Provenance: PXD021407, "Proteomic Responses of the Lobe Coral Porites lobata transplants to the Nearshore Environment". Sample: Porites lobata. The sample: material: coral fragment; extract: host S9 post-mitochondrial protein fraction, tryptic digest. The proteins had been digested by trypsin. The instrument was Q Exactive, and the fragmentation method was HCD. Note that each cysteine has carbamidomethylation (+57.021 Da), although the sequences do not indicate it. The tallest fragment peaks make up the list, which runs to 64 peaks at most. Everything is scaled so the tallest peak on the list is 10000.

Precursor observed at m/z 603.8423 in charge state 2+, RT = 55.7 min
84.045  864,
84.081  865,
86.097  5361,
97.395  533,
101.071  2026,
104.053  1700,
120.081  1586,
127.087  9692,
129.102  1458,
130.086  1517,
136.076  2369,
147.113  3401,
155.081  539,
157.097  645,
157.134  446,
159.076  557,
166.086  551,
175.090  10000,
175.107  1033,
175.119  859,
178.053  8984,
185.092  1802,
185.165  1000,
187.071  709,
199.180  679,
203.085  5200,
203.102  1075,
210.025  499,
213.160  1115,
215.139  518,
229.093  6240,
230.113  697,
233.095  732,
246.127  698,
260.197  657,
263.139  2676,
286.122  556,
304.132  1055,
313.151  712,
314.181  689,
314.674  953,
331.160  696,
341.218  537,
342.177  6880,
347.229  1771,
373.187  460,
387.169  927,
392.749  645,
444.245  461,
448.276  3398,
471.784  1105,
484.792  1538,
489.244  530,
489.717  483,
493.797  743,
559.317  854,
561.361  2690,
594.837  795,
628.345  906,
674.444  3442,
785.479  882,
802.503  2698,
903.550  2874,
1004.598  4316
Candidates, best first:
  AMTTQLITSIK 0.99
Chemical formula: C52H95N13O17S
Monoisotopic mass: 1205.6690 Da
Explained intensity: 56%
Source protein: Vinculin (PLOB_00004932, A0ABN8QBZ3)
Taxon: Porites lobata
Peak annotations:
175.090  a2
86.097  immonium L/I
203.085  b2
1004.598  y9
674.444  y6
147.113  y1
448.276  y4
903.550  y8
802.503  y7
561.361  y5
101.071  immonium Q
185.092  TT-H2O internal
347.229  y3
104.053  immonium M
130.086  y1-NH3
129.102  y1-H2O
203.102  TT internal
304.132  b3
175.107  TT-CO internal
387.169  b4-H2O
785.479  y7-NH3
84.081  immonium K-NH3
84.045  immonium Q-NH3
559.317  y10-H2O++
594.837  parent-H2O++
493.797  y9-H2O++
233.095  MT internal
313.151  TTQ-H2O internal
230.113  TQ internal
331.160  TTQ internal
260.197  y2
392.749  y7-H2O++
286.122  b3-H2O
215.139  IT internal
444.245  TTQL internal